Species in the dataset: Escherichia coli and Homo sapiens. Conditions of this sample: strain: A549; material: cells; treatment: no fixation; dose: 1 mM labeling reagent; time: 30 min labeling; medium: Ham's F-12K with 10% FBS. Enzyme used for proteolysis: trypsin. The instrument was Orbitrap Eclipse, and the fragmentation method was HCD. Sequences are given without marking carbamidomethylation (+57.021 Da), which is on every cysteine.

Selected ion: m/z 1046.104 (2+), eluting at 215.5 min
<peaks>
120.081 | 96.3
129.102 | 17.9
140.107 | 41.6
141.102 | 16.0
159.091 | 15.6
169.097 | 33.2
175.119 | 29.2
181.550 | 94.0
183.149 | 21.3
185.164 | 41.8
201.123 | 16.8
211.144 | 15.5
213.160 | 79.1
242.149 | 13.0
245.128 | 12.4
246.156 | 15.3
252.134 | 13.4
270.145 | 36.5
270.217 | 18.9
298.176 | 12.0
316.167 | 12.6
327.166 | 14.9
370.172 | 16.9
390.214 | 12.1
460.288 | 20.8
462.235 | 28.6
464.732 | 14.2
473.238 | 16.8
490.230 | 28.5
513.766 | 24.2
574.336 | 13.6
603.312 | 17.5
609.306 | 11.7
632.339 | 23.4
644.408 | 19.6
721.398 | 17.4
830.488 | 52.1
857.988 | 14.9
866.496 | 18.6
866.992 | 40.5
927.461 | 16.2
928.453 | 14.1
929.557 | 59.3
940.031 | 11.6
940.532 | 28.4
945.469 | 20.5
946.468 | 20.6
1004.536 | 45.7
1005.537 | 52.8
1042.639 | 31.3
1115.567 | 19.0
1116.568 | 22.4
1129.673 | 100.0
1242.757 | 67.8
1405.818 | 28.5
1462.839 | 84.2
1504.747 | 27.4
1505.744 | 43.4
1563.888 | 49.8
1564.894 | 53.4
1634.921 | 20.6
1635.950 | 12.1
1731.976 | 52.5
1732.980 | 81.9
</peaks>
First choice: VLFPATGYLSIVWK(+56.03)TLAR (highly likely)
PTMs: propionylation on K14; Monoisotopic mass: 2090.1928 Da; Backbone bonds with an ion: 16 of 17; Protein: Fatty acid synthase (FASN, P49327); Residues: 884-901; Measured neutral mass: 2090.193 Da
Identified fragments:
y9 1129.67
imm. F 120.08
y12 1462.84
b15 1732.98
b2 213.16
y10 1242.76
y7 929.56
y13 iso1 1564.89
y15 1731.98
y6 830.49
y13 1563.89
a2 185.16
b15++ 866.99
int PAT 270.15
int PA 169.10
y8 1042.64
y1 175.12
int PATGY 490.23
y11 1405.82
y4 460.29
y14 1634.92
y5 644.41
y15++ 866.50
int PATGYL 603.31
int LS 201.12
int PA-CO 141.10
imm. W 159.09
y2 246.16
b15-H2O++ 857.99
int PATG 327.17
int PAT-H2O 252.13
int FPA 316.17
int FP 245.13
y16++ 940.03